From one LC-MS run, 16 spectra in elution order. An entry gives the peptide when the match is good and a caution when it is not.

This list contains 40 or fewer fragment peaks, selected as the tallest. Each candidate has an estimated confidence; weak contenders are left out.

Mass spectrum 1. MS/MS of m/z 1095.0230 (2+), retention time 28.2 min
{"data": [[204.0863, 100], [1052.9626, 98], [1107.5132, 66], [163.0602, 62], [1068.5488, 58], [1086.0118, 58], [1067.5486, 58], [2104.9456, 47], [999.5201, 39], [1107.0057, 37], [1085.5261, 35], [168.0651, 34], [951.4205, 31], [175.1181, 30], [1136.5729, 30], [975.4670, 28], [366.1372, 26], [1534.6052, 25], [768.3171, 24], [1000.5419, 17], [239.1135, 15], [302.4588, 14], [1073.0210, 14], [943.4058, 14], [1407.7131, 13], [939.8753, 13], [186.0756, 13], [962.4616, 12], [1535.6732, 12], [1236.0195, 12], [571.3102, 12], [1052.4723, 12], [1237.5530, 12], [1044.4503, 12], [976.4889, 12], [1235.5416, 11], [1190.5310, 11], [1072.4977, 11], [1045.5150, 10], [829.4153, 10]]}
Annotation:
| m/z | ion |
|---|---|
| 175.1181 | y_1 |
| 239.1135 | b_2 |
| 829.4153 | y_6 |
| 943.4058 | b_17^2+ |
| 975.4670 | y_17^2+ |
| 999.5201 | y_8 |
| 1052.4723 | b_10 |
| 1085.5261 | precursor-H2O^2+ |
| 1086.0118 | precursor-NH3^2+ |
| 1136.5729 | y_9 |
Suggested sequence: THSAQQEGNVHGLFSYEKR isolated at M+1 (low); alternatively THSAQQEGN(+0.98)VHGLFSYEKR (very low)
A deamidated peptide is hard to tell from a heavier isotope of the unmodified one.

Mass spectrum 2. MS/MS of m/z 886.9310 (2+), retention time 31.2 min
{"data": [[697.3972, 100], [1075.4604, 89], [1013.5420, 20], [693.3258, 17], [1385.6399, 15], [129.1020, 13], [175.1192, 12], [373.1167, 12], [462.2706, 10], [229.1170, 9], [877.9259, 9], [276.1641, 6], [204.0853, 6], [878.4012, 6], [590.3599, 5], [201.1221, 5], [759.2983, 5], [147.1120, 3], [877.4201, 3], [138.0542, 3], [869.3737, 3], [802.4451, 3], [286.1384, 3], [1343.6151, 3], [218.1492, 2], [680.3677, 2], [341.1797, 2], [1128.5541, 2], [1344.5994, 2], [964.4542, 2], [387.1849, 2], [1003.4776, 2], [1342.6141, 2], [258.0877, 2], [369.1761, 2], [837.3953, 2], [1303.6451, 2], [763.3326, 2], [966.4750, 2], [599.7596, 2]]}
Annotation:
| m/z | ion |
|---|---|
| 129.1020 | y_1-H2O |
| 147.1120 | y_1 |
| 201.1221 | a_2 |
| 218.1492 | y_2 |
| 229.1170 | b_2 |
| 286.1384 | b_3 |
| 341.1797 | int. PDK |
| 369.1761 | b_4-H2O |
| 373.1167 | int. PC(+57.02)D |
| 387.1849 | b_4 |
| 462.2706 | y_4 |
| 590.3599 | y_5 |
| 693.3258 | y_12^2+ |
| 759.2983 | b_7 |
| 802.4451 | y_7 |
| 877.4201 | precursor-H2O^2+ |
| 877.9259 | precursor-H2O^2+ isotope |
| 1013.5420 | y_9 |
| 1128.5541 | y_10 |
| 1385.6399 | y_12 |
Suggested sequence: VEGTPC(+57.02)DPNPDKPFAK isolated at M+1 (high)
Mods: carbamidomethylation on C6; Chemical formula: C77H118N20O26S; Calculated monoisotopic mass: 1770.8247 Da; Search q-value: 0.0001

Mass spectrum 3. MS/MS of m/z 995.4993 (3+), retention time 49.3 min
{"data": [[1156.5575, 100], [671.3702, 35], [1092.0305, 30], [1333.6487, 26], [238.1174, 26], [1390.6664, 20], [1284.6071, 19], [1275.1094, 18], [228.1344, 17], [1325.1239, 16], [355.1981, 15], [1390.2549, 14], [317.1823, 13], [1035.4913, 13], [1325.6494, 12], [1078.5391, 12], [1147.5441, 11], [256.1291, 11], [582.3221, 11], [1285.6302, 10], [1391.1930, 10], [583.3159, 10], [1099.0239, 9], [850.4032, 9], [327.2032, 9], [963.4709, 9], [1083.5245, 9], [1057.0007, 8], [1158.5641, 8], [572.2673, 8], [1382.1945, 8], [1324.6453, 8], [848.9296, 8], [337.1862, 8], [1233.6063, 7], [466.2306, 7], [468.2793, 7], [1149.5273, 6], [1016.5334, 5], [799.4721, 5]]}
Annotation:
| m/z | ion |
|---|---|
| 228.1344 | int. IN |
| 238.1174 | int. PGT-H2O |
| 256.1291 | int. PGT |
| 317.1823 | y_3 |
| 327.2032 | int. VIN |
| 355.1981 | int. PGTV |
| 468.2793 | int. PGTVI |
| 582.3221 | int. PGTVIN |
| 671.3702 | y_7 |
| 848.9296 | b_15^2+ |
| 963.4709 | b_17^2+ |
| 1016.5334 | b_9 |
| 1035.4913 | b_19^2+ |
| 1083.5245 | b_20-NH3^2+ |
| 1092.0305 | b_20^2+ |
| 1147.5441 | b_21-H2O^2+ |
| 1156.5575 | b_21^2+ |
| 1233.6063 | b_23^2+ |
| 1275.1094 | b_24-H2O^2+ |
| 1324.6453 | b_25-H2O^2+ |
| 1325.1239 | b_25-NH3^2+ |
| 1333.6487 | b_25^2+ |
Suggested sequence: SISKNETQKHESDVINDSGIEPGTVINA isolated at M+2 (high)
Mods: none; Chemical formula: C124H204N36O49; Calculated monoisotopic mass: 2981.4578 Da; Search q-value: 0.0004

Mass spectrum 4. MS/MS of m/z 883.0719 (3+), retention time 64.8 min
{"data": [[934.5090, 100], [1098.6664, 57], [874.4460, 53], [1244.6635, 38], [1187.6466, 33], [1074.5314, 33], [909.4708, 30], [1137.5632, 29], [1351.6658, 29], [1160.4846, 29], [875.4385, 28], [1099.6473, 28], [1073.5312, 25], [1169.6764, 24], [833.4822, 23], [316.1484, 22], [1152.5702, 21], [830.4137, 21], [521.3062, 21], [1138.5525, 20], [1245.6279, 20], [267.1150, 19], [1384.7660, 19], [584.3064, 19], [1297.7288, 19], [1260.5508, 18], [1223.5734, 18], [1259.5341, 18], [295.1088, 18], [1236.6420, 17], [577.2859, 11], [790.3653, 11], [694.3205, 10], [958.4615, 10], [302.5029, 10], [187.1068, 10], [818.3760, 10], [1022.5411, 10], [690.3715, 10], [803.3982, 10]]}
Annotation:
| m/z | ion |
|---|---|
| 187.1068 | y_2-NH3 |
| 1160.4846 | y_10 |
| 1259.5341 | y_11 |
Suggested sequence: MRENPTEETANLVDFTDEEGYGK isolated at M+2 (low); alternatively MREN(+0.98)PTEETANLVDFTDEEGYGK isolated at M+1 (very low); alternatively MRENPTEETAN(+0.98)LVDFTDEEGYGK isolated at M+1 (very low)
A deamidated peptide is hard to tell from a heavier isotope of the unmodified one.

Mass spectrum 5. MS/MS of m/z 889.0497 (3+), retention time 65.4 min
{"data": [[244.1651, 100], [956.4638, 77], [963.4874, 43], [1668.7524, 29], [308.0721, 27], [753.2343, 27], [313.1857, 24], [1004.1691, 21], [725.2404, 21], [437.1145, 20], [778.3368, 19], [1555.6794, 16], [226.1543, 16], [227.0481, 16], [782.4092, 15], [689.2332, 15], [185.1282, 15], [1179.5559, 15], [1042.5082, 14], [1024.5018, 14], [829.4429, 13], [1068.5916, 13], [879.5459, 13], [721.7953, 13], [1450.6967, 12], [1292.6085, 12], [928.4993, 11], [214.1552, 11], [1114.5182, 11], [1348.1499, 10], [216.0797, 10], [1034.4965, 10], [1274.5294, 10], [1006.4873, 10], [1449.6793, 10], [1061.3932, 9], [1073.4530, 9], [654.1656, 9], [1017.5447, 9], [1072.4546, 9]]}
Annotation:
| m/z | ion |
|---|---|
| 226.1543 | y_2-H2O |
| 244.1651 | y_2 |
| 308.0721 | b_2 |
| 437.1145 | b_3 |
| 654.1656 | b_5 |
| 689.2332 | b_6-CH4SO |
| 725.2404 | a_6 |
| 753.2343 | b_6 |
| 956.4638 | y_17^2+ |
| 1034.4965 | y_19^2+ |
| 1068.5916 | y_10 |
| 1114.5182 | y_20^2+ |
Suggested sequence: C(+57.02)M(+15.99)EC(+57.02)GVPFC(+57.02)QSSHGC(+57.02)PLGNIIPK isolated at M+1 (high)
Mods: carbamidomethylation on C1, oxidation on M2, carbamidomethylation on C4, carbamidomethylation on C9 and carbamidomethylation on C15; Chemical formula: C110H174N32O35S5; Calculated monoisotopic mass: 2663.1423 Da

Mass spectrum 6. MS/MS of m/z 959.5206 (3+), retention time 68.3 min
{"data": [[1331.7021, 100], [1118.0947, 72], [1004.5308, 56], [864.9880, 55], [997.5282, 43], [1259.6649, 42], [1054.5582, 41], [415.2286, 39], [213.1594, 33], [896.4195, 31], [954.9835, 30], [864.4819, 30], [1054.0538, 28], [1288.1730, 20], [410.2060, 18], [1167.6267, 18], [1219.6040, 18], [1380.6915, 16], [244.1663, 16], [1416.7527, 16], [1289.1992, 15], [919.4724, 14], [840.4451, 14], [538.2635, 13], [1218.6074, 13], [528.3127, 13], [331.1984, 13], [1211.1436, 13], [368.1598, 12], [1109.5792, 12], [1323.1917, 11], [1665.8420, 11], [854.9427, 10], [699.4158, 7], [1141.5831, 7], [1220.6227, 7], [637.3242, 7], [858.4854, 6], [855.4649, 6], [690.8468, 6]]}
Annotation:
| m/z | ion |
|---|---|
| 213.1594 | b_2 |
| 244.1663 | y_2 |
| 331.1984 | y_3 |
| 410.2060 | int. PPQS |
| 854.9427 | y_16^2+ |
| 919.4724 | y_17^2+ |
| 954.9835 | y_18^2+ |
| 997.5282 | y_10 |
| 1004.5308 | y_19^2+ |
| 1054.0538 | y_20^2+ |
| 1054.5582 | y_20^2+ isotope |
| 1109.5792 | y_21-NH3^2+ |
| 1118.0947 | y_21^2+ |
| 1167.6267 | y_22^2+ |
| 1211.1436 | y_23^2+ |
| 1259.6649 | y_24^2+ |
| 1288.1730 | y_25^2+ |
| 1323.1917 | y_26-NH3^2+ |
| 1331.7021 | y_26^2+ |
Suggested sequence: VISGPSVQVVAEELRGQQPPQSTGVSPK isolated at M+2 (very high)
Mods: none; Chemical formula: C124H208N36O42; Calculated monoisotopic mass: 2873.5247 Da; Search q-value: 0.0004

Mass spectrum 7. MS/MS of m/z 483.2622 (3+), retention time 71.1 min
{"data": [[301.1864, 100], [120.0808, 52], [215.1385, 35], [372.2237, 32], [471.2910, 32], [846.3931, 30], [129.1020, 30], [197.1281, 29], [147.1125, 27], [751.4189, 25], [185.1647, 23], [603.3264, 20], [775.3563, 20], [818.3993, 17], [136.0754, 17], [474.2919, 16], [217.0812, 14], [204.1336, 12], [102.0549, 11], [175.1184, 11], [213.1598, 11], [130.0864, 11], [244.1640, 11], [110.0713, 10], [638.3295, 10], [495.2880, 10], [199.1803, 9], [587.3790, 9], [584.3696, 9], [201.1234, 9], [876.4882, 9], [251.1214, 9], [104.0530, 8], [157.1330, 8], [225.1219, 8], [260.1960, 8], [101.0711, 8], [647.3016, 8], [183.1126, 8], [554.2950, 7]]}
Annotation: nothing assigned
Suggested sequence: no reliable match

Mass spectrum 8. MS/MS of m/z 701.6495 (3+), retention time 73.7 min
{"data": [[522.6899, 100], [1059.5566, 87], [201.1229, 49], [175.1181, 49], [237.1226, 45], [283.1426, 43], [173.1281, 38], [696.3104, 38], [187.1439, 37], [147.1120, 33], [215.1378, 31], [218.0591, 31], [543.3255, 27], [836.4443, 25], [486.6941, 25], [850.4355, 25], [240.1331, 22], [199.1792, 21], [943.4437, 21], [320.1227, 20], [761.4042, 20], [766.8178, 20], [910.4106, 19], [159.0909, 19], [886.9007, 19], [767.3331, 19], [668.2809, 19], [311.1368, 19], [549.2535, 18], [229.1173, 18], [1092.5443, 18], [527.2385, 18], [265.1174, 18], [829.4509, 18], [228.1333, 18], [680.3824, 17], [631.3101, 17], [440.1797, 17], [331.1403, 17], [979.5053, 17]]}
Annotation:
| m/z | ion |
|---|---|
| 175.1181 | y_1 |
| 218.0591 | b_2 |
| 320.1227 | int. GFD |
| 331.1403 | b_3 |
| 543.3255 | y_5 |
| 886.9007 | y_15^2+ |
| 943.4437 | y_16^2+ |
| 1059.5566 | y_9 |
Suggested sequence: GC(+57.02)LIENGFDPQQYPTGLR, carrying a calcium ion in place of two protons (+37.947 Da) at an undetermined site (low)

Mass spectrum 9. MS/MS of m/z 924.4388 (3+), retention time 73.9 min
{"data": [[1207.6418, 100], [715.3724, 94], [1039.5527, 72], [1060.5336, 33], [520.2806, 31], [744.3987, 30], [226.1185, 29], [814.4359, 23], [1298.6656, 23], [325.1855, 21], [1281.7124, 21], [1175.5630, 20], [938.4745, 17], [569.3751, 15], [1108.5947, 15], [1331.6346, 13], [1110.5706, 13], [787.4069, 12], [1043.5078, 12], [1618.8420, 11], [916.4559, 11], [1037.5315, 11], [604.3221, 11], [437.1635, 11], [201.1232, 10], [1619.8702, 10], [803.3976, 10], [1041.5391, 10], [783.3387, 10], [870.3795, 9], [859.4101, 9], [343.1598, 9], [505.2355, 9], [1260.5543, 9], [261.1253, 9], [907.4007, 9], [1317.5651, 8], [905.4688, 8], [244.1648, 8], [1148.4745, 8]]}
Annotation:
| m/z | ion |
|---|---|
| 226.1185 | int. PQ |
| 325.1855 | int. PQV |
| 505.2355 | y_4 |
| 520.2806 | y_9^2+ |
| 604.3221 | y_11^2+ |
| 715.3724 | y_6 |
| 783.3387 | b_6 |
| 803.3976 | y_15-NH3^2+ |
| 814.4359 | y_7 |
| 1039.5527 | y_9 |
| 1207.6418 | y_11 |
| 1260.5543 | b_10 |
| 1317.5651 | b_11 |
Suggested sequence: YDDKNFYSNIGNMPAPQVPLTNDR isolated at M+2 (high)
Mods: none; Chemical formula: C121H181N33O40S; Calculated monoisotopic mass: 2768.2864 Da; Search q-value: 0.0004

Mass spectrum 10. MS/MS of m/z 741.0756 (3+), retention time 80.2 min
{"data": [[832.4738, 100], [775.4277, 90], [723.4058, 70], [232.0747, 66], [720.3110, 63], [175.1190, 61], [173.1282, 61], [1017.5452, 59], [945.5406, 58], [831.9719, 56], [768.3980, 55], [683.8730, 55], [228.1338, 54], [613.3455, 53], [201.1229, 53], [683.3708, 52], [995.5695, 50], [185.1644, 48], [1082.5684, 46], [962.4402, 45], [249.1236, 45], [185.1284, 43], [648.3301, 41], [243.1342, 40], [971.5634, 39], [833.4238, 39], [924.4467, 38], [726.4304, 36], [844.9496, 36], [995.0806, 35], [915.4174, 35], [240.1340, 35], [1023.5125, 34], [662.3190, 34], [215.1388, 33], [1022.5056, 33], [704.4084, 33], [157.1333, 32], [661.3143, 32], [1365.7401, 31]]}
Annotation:
| m/z | ion |
|---|---|
| 232.0747 | b_2 |
| 683.3708 | y_12^2+ |
| 683.8730 | y_12^2+ isotope |
| 775.4277 | y_14^2+ |
| 831.9719 | y_15^2+ |
| 832.4738 | y_15^2+ isotope |
| 945.5406 | y_17^2+ |
| 995.0806 | y_18^2+ |
| 1365.7401 | y_12 |
Suggested sequence: AC(+57.02)VNLLAIPVDRDALHALMK isolated at M+1 (high)
Mods: carbamidomethylation on C2; Chemical formula: C97H166N28O27S2; Calculated monoisotopic mass: 2219.1919 Da; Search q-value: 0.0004

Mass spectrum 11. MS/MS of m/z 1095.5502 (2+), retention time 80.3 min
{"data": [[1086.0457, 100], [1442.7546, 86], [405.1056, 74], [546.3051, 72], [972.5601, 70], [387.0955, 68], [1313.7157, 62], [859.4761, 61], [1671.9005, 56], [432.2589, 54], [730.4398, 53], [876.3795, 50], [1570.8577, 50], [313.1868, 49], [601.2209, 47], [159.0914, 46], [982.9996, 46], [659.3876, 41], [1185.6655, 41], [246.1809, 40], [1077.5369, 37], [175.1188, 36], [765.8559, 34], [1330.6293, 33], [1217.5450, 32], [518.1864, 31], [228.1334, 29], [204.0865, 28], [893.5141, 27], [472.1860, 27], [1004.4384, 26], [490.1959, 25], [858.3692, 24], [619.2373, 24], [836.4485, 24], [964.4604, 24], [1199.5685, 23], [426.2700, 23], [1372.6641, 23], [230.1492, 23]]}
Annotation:
| m/z | ion |
|---|---|
| 159.0914 | W immonium |
| 228.1334 | int. LN |
| 230.1492 | int. TK |
| 246.1809 | y_2 |
| 387.0955 | b_3-H2O |
| 405.1056 | b_3 |
| 432.2589 | y_3 |
| 490.1959 | a_4 |
| 518.1864 | b_4 |
| 546.3051 | y_4 |
| 601.2209 | b_5-H2O |
| 619.2373 | b_5 |
| 659.3876 | y_5 |
| 765.8559 | b_13^2+ |
| 836.4485 | y_14^2+ |
| 858.3692 | b_7-H2O |
| 859.4761 | y_7 |
| 876.3795 | b_7 |
| 972.5601 | y_8 |
| 1004.4384 | b_8 |
| 1086.0457 | precursor-H2O^2+ |
| 1185.6655 | y_10 |
| 1217.5450 | b_10 |
| 1313.7157 | y_11 |
| 1330.6293 | b_11 |
| 1442.7546 | y_12 |
| 1570.8577 | y_13 |
| 1671.9005 | y_14 |
Suggested sequence: EC(+57.02)DITKEQNVIEALNWVK isolated at M+1 (very high)
Mods: carbamidomethylation on C2; Chemical formula: C95H153N25O32S; Calculated monoisotopic mass: 2188.0834 Da; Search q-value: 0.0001

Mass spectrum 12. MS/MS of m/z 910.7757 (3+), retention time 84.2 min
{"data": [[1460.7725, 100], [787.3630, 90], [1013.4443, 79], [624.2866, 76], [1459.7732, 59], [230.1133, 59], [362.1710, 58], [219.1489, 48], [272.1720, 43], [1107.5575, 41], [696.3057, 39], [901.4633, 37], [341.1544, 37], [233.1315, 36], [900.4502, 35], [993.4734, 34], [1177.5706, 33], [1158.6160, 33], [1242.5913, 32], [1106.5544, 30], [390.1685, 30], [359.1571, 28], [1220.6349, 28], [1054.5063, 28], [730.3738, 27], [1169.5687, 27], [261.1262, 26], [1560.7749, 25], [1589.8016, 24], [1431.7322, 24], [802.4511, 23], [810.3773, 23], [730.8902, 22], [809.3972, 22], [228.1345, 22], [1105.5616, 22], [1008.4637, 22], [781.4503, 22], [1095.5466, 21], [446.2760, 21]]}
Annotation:
| m/z | ion |
|---|---|
| 219.1489 | a_2 |
| 341.1544 | y_3 |
| 362.1710 | b_3 |
| 390.1685 | int. PEY |
| 624.2866 | y_5 |
| 787.3630 | y_6 |
| 1013.4443 | y_8 |
| 1054.5063 | y_17^2+ |
Suggested sequence: VFDFLAFYKDLDKNPEYPWHGQ isolated at M+1 (high)
Mods: none; Chemical formula: C132H177N29O35; Calculated monoisotopic mass: 2728.2962 Da; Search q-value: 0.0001

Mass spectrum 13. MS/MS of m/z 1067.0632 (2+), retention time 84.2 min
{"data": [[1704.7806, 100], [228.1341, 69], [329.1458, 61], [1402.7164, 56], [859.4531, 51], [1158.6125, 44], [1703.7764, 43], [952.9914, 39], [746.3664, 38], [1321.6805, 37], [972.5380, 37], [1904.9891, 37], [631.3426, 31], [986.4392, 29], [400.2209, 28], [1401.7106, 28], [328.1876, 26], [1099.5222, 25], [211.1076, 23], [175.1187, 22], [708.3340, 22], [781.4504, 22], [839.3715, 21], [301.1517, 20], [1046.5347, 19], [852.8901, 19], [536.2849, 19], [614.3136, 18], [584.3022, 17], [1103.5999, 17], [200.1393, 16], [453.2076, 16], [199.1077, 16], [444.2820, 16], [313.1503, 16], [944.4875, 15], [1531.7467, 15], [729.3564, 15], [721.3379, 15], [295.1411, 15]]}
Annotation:
| m/z | ion |
|---|---|
| 200.1393 | a_2 |
| 211.1076 | b_2-NH3 |
| 228.1341 | b_2 |
| 295.1411 | int. PTN-H2O |
| 313.1503 | int. PTN |
| 584.3022 | int. PTNGTL |
| 614.3136 | y_7-NH3 |
| 631.3426 | y_7 |
| 746.3664 | y_8 |
| 859.4531 | y_9 |
| 944.4875 | y_18-NH3^2+ |
| 952.9914 | y_18^2+ |
| 972.5380 | y_10 |
| 1158.6125 | y_11 |
| 1321.6805 | y_12 |
| 1904.9891 | y_18 |
Suggested sequence: VQPTNGTLYWILDKDAAGGL isolated at M+1 (high)
Mods: none; Chemical formula: C97H150N24O30; Calculated monoisotopic mass: 2131.0950 Da; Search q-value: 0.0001

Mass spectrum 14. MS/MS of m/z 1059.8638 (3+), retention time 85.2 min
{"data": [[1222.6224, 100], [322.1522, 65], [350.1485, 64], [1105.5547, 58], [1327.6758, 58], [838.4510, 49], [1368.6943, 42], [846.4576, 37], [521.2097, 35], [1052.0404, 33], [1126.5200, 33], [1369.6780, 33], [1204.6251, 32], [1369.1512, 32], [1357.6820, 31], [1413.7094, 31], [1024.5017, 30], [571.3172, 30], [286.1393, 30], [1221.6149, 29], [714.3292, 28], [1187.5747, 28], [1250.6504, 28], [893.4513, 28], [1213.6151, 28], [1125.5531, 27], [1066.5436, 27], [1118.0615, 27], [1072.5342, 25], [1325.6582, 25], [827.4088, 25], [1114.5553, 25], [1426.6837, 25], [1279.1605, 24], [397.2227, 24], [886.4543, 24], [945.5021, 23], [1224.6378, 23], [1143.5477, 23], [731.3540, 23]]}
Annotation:
| m/z | ion |
|---|---|
| 322.1522 | a_2 |
| 350.1485 | b_2 |
| 397.2227 | int. PLW |
| 521.2097 | b_4 |
| 571.3172 | y_5-H2O |
| 714.3292 | b_6-NH3 |
| 731.3540 | b_6 |
| 846.4576 | y_8 |
| 1024.5017 | y_19^2+ |
| 1105.5547 | y_10 |
| 1187.5747 | y_11-NH3 |
| 1204.6251 | y_11 |
| 1213.6151 | y_22-H2O^2+ |
| 1222.6224 | y_22^2+ |
| 1279.1605 | y_23^2+ |
| 1327.6758 | y_24^2+ |
Suggested sequence: YWGNPIPLWVSEDGKEVVC(+57.02)VGSIAELEK isolated at M+3 (moderate); alternatively YWGN(+0.98)PIPLWVSEDGKEVVC(+57.02)VGSIAELEK isolated at M+2 (very low)
A deamidated peptide is hard to tell from a heavier isotope of the unmodified one.

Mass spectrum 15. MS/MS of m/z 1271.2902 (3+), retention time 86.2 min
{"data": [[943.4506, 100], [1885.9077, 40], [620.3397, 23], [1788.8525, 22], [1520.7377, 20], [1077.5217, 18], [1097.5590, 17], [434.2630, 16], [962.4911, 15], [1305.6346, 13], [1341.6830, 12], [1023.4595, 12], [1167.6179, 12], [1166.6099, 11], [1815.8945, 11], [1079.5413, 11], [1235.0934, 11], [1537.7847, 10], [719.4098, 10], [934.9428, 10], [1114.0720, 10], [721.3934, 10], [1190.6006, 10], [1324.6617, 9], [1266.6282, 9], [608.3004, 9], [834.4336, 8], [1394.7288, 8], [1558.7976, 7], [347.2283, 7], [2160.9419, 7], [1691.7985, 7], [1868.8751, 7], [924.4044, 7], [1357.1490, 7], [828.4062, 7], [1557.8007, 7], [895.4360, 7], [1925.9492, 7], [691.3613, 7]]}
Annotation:
| m/z | ion |
|---|---|
| 347.2283 | y_3 |
| 434.2630 | y_4 |
| 608.3004 | b_7-NH3 |
| 620.3397 | y_5 |
| 719.4098 | y_6 |
| 721.3934 | b_8-NH3 |
| 834.4336 | y_7 |
| 934.9428 | y_17-NH3^2+ |
| 943.4506 | y_17^2+ |
| 962.4911 | y_8 |
| 1023.4595 | y_18^2+ |
| 1077.5217 | y_9 |
| 1079.5413 | b_12-H2O |
| 1097.5590 | b_12 |
| 1190.6006 | y_10 |
| 1235.0934 | y_22^2+ |
| 1305.6346 | y_11 |
| 1324.6617 | b_14-NH3 |
| 1341.6830 | b_14 |
| 1357.1490 | y_24^2+ |
| 1520.7377 | y_13 |
| 1537.7847 | b_16 |
| 1691.7985 | y_15 |
| 1788.8525 | y_16 |
| 1868.8751 | y_17-NH3 |
| 1885.9077 | y_17 |
Suggested sequence: SNGLGPVLSGNTPFPVINC(+57.02)PPGNSQDIDQDVWSSLK isolated at M+2 (high)
Mods: carbamidomethylation on C19; Chemical formula: C166H257N45O56S; Calculated monoisotopic mass: 3808.8367 Da; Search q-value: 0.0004

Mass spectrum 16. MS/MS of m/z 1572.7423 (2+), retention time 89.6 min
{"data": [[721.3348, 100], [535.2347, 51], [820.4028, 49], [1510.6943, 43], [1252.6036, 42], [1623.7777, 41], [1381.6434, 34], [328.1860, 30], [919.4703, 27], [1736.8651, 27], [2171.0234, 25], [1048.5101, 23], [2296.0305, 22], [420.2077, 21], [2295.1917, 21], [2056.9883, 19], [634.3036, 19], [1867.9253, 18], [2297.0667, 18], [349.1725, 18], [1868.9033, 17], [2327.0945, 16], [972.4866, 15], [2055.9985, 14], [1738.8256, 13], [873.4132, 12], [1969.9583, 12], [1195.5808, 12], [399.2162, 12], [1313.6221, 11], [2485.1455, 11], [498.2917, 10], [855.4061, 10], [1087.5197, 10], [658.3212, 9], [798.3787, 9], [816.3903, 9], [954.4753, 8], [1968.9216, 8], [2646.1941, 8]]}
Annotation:
| m/z | ion |
|---|---|
| 328.1860 | b_3 |
| 349.1725 | y_3 |
| 420.2077 | y_4 |
| 498.2917 | b_5 |
| 535.2347 | y_5 |
| 634.3036 | y_6 |
| 658.3212 | b_6 |
| 721.3348 | y_7 |
| 798.3787 | b_8-H2O |
| 816.3903 | b_8 |
| 820.4028 | y_8 |
| 855.4061 | b_9-H2O |
| 873.4132 | b_9 |
| 919.4703 | y_9 |
| 954.4753 | b_10-H2O |
| 972.4866 | b_10 |
| 1048.5101 | y_10 |
| 1195.5808 | y_11 |
| 1252.6036 | y_12 |
| 1381.6434 | y_13 |
| 1510.6943 | y_14 |
| 1623.7777 | y_15 |
| 1736.8651 | y_16 |
| 2327.0945 | y_22 |
| 2485.1455 | y_24 |
Suggested sequence: VLDVAC(+57.02)GTGVDSTMLLEEGFEVVSVDASDK isolated at M+2 (very high)
Mods: carbamidomethylation on C6; Chemical formula: C133H216N32O51S2; Calculated monoisotopic mass: 3141.4734 Da; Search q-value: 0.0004

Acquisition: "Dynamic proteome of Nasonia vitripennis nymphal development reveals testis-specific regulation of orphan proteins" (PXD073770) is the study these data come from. Biological source: Nasonia vitripennis. Proteins were cut into peptides with trypsin. Mass spectrometer: Q Exactive HF.